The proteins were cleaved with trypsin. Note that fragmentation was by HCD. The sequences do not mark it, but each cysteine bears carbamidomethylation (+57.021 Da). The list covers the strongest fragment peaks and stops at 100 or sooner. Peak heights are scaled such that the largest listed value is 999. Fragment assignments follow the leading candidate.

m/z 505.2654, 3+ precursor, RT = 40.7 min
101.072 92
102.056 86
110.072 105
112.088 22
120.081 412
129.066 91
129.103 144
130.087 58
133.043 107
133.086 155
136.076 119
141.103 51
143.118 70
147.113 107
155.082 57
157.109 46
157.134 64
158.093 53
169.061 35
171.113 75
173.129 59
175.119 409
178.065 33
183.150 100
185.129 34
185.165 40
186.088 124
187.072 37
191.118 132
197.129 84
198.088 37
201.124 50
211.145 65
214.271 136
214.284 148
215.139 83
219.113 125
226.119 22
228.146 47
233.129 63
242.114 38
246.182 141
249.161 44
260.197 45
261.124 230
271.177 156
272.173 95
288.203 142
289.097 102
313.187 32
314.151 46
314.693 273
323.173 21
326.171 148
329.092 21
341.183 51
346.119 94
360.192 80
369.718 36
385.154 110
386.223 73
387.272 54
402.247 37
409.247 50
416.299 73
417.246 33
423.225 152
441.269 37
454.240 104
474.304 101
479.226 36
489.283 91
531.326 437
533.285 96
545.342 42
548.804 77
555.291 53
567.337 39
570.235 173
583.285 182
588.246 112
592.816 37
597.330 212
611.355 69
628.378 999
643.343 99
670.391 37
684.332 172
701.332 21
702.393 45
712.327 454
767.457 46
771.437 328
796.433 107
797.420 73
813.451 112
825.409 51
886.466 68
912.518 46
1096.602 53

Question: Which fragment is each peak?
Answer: y1 +R 175.119, y2 +L 288.203, y3 +V 387.272, y4 +S 474.304, y5 +G 531.326, y6 +P 628.378, y6++ 314.693, b5 588.246, b6 +L 701.332, y1-H2O 157.109, y1-NH3 158.093, y2-NH3 271.177, y6-NH3 611.355, y7-H2O++ 369.718, y8-NH3 796.433, b3-H2O 385.154, b5-H2O 570.235, a1 102.056, a2 215.139, int PGS 242.114, int PGSV 341.183, int CQG 346.119, immonium Q 101.072, immonium R-NH3 112.088, immonium C(cam) 133.043

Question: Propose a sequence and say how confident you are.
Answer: ELCQGLGQPGSVLR, probability 99%

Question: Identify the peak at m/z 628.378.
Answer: The ion at m/z 628.378 is y6, corresponding to the last 6 residues (PGSVLR), charge 1+.

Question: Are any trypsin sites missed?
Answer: No site was missed.